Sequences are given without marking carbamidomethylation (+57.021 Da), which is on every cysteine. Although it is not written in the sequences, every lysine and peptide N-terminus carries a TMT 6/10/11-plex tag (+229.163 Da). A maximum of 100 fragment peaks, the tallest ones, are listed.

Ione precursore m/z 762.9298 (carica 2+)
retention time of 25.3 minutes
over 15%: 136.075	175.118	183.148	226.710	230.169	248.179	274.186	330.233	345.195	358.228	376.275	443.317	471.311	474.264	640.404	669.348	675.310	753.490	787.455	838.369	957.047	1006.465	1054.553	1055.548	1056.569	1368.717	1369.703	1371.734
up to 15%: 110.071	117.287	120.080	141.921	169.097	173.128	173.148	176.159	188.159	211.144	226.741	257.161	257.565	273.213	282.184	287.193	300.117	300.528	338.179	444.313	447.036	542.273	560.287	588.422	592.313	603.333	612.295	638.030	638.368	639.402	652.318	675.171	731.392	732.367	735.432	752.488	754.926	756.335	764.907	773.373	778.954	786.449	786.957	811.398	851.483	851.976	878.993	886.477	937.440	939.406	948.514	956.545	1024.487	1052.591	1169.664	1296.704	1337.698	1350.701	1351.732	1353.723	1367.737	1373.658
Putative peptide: GAIPALPSDAEVR (confident)
Modifications: only the fixed ones | Precursor mass error: -3.9 ppm | Backbone bonds with an ion: 8 of 12 | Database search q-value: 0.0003 | Source protein: Probable fructokinase-1 (At2g31390, Q9SID0) | Organism: Arabidopsis thaliana
Ion assignments: 175.118: y(1) | 230.169: tag ion | 257.161: y(2)-NH3 | 274.186: y(2) | 282.184: int. AIP | 287.193: b(1) | 300.117: int. PSD | 330.233: a(2) | 358.228: b(2) | 443.317: a(3) | 444.313: a(3) isotope | 471.311: b(3) | 474.264: y(4) | 639.402: b(5) | 752.488: b(6) | 773.373: y(7) | 1054.553: y(10)

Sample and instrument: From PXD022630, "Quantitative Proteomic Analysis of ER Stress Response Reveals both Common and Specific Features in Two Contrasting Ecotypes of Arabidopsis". The sample material stems from Arabidopsis thaliana. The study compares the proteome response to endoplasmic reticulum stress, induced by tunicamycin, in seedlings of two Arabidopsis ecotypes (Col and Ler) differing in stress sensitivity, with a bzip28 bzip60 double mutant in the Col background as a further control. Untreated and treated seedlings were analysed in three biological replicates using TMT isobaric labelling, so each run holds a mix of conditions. The sample: material: whole seedlings. Proteolysis: trypsin. The instrument was Q Exactive, and the fragmentation method was HCD.